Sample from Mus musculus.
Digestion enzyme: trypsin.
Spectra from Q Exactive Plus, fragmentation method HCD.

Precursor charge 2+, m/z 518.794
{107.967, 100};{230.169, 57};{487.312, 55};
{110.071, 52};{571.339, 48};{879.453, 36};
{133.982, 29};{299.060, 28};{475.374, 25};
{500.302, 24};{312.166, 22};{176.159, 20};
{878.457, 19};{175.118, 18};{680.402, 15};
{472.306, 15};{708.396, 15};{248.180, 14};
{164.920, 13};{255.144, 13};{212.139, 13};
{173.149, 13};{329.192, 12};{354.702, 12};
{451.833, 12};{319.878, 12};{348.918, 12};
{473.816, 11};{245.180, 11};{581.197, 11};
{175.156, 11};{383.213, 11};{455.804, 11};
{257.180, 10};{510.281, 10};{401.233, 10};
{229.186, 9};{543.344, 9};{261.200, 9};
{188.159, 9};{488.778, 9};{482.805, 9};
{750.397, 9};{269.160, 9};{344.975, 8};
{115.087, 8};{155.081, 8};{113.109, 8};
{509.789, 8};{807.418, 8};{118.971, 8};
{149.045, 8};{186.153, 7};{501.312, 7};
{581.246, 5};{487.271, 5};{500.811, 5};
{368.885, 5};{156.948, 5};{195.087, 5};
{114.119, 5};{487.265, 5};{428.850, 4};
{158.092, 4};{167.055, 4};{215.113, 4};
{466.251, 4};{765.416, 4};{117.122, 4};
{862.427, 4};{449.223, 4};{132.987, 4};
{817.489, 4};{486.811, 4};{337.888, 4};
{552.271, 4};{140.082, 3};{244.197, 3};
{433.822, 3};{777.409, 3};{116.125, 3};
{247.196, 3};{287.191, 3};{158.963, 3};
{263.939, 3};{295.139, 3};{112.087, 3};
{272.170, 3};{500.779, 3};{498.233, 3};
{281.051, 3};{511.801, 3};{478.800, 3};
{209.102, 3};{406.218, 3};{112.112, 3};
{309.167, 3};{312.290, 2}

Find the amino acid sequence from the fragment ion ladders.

With a charge of 2+, the precursor at m/z 518.794 amounts to 1035.573 Da as a neutral molecule.

From a start of water plus a proton (19.018), the y ions read from the C-terminal end:
y1 175.118: +156.100 = R
y2 272.170: +97.052 = P
y3 329.192: +57.022 = G
y4 466.251: +137.059 = H
y? 750.397: +284.146 = maybe F + H, or Q + R; order not shown
From the final y ion to the whole peptide (MH+): 286.18 = G with the terminal +229.16

b ladder, starting at 1.007 for a proton, read from the N-terminus:
b1 287.191: +286.184 = G with the terminal +229.16
b? 401.233: +114.042 = perhaps N, or G + G
b? 500.302: +99.069 = V
b? 571.339: +71.037 = A
b? 708.396: +137.057 = H
b? 765.416: +57.020 = G
The last b ion falls 253.15 short of MH+ minus water, which corresponds to maybe P + R; order not shown

What the steps support is (tmt)-G[gap 114.042]VAHGPR; they leave the rest open.

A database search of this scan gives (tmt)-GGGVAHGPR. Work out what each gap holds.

- GG: calculated 114.043, observed 114.042
Peptide mass: 1035.578 Da (calculated).

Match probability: 0.99
Explained peaks:
- 110.071: H immonium
- 112.087: R-NH3 immonium
- 158.092: y1-NH3
- 175.118: y1
- 230.169: intact tag
- 255.144: y2-NH3
- 272.170: y2
- 287.191: b1
- 312.166: y3-NH3
- 329.192: y3
- 354.702: b6 2+
- 383.213: b7 2+
- 401.233: b3
- 449.223: y4-NH3
- 466.251: y4
- 472.306: a4
- 500.302: b4
- 509.789: p-H2O 2+
- 510.281: p-NH3 2+
- 543.344: a5
- 571.339: b5
- 680.402: a6
- 708.396: b6
- 750.397: y8
- 765.416: b7